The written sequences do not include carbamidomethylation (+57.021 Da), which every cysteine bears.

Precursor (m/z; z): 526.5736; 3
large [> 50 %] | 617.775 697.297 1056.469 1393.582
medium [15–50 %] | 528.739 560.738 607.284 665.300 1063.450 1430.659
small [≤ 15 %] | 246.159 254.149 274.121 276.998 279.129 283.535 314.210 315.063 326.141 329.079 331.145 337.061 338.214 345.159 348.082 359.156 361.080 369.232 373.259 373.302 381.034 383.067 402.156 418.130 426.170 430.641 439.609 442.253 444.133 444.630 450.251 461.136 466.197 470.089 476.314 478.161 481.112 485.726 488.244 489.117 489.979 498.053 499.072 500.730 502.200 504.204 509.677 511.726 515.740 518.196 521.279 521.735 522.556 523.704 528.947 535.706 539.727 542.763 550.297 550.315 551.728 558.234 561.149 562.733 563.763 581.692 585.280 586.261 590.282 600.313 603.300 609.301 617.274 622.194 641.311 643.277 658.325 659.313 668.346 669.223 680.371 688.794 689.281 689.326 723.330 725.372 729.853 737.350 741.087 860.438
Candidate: AICIGPEDDM(+15.99)ERR (fairly high)
PTMs: oxidation on M10
Molecular formula: C62H104N20O24S2
Error: +1.0 ppm
Bonds covered: 4 of 12
Protein's organism: Caulobacter vibrioides
Observed mass: 1576.699 Da
Annotated peaks:
1063.450  y8+
560.738  y9++
617.274  y10++
1393.582  y11+
697.297  y11++
345.159  b3+
442.253  y3-H2O+
658.325  y5-CH4SO+
1056.469  y9-CH4SO+
528.739  y9-CH4SO++
551.728  y9-H2O++
585.280  y10-CH4SO++
665.300  y11-CH4SO++
331.145  internal CIG

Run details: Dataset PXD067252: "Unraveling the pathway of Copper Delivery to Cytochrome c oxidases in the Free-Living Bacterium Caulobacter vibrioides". Sampled organism(s): Caulobacter vibrioides NA1000. Sample conditions: strain: NA1000; material: whole cells. Enzymatic digestion was performed using trypsin. What were the spectra measured on? timsTOF Pro.